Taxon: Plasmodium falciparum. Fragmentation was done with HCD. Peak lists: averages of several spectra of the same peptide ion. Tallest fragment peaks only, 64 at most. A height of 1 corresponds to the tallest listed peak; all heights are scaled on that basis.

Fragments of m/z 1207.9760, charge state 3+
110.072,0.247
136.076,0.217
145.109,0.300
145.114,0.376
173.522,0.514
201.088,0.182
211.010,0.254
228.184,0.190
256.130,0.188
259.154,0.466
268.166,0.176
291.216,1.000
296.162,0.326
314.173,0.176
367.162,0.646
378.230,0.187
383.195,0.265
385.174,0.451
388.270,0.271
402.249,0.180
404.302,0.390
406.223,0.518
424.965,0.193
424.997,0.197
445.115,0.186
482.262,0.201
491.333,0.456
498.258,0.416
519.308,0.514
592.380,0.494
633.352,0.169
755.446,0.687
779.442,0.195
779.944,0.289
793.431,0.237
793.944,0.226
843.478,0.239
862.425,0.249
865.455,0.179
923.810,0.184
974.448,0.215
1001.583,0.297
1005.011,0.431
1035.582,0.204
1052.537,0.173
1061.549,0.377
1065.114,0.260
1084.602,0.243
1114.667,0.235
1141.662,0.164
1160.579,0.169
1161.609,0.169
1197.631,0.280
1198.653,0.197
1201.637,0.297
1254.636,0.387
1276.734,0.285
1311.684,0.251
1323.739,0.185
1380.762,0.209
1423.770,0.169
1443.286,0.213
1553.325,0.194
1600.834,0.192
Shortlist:
#1 [+144.1021]-NFINNDDEK[+144.1021]DENK[+144.1021]LSLADIFVYTSLK[+144.1021], 99%
PTMs: an iTRAQ 4-plex tag on the N-terminus, an iTRAQ 4-plex tag on K9, an iTRAQ 4-plex tag on K13 and an iTRAQ 4-plex tag on K26
Chemical formula: C151[13C]12H257N37[15N]4O51
Theoretical neutral mass: 3620.9061 Da
Peak labels:
mz,ion
136.08,immonium Y
145.11,tag ion
259.15,b1
291.22,y1
378.23,y5++
402.25,int EK[+144.1021]
404.30,y2
406.22,b2
491.33,y3
519.31,b3
592.38,y4
633.35,b4
755.45,y5
862.43,b6
1001.58,y7
1005.01,b13++
1052.54,b14-H2O++
1061.55,b14++
1065.11,y16++
1114.67,y8
1161.61,b16++
1254.64,b18++
1380.76,y20++
1600.83,b24-H2O++